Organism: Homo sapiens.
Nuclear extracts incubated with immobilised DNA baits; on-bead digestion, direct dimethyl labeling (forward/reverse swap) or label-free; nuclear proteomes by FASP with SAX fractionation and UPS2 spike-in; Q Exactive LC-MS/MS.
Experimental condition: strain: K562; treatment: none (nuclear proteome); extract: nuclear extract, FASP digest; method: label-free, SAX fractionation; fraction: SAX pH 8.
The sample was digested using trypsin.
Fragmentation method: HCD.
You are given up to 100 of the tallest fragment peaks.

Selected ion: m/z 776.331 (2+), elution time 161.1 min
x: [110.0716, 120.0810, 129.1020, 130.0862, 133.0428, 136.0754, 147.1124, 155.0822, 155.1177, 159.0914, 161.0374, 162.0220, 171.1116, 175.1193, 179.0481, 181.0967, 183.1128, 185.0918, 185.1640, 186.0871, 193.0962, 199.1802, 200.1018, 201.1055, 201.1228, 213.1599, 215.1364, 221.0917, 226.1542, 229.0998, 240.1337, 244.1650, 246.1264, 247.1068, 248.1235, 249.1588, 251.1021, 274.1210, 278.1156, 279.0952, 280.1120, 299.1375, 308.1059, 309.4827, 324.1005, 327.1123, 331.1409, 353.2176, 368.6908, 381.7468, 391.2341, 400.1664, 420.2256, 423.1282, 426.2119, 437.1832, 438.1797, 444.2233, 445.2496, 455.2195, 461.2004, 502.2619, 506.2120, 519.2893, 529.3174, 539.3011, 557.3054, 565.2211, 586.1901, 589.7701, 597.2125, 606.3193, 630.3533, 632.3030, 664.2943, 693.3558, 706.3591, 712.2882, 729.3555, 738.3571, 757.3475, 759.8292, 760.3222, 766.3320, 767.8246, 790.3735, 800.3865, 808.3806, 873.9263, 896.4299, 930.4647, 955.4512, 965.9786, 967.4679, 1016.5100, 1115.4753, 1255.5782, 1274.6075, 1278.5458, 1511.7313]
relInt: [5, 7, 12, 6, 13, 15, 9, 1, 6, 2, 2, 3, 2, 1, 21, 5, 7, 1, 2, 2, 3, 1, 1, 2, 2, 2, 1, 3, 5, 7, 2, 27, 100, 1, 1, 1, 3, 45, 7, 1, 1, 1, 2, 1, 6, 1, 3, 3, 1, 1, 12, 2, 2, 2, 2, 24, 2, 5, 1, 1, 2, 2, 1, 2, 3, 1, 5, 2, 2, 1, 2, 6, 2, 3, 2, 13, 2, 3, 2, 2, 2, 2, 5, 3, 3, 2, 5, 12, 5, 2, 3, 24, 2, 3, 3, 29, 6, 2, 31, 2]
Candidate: C[Carbamidomethyl]LYC[Carbamidomethyl]FDSSQFPK, high, 99%
Formula: C69H98N16O21S2
Theoretical neutral mass: 1550.6534 Da
Cleavages seen: 10 of 11
From protein: CWF19-like protein 2 (CWF19L2, Q2TBE0)
Protein positions: 675-686
Precursor neutral mass: 1550.647 Da
Assignments:
120.0810 → immonium F
129.1020 → y1-H2O
130.0862 → y1-NH3
133.0428 → a1
136.0754 → immonium Y
147.1124 → y1
226.1542 → y2-H2O
244.1650 → y2
246.1264 → a2
274.1210 → b2
280.1120 → int. C[Carbamidomethyl]F-CO
308.1059 → int. C[Carbamidomethyl]F
324.1005 → int. YC[Carbamidomethyl]
391.2341 → y3
437.1832 → b3
502.2619 → y4-NH3
519.2893 → y4
586.1901 → int. YC[Carbamidomethyl]FD
597.2125 → b4
606.3193 → y5
693.3558 → y6
767.8246 → parent-NH3^2
790.3735 → y7-H2O
808.3806 → y7
955.4512 → y8
1115.4753 → y9
1278.5458 → y10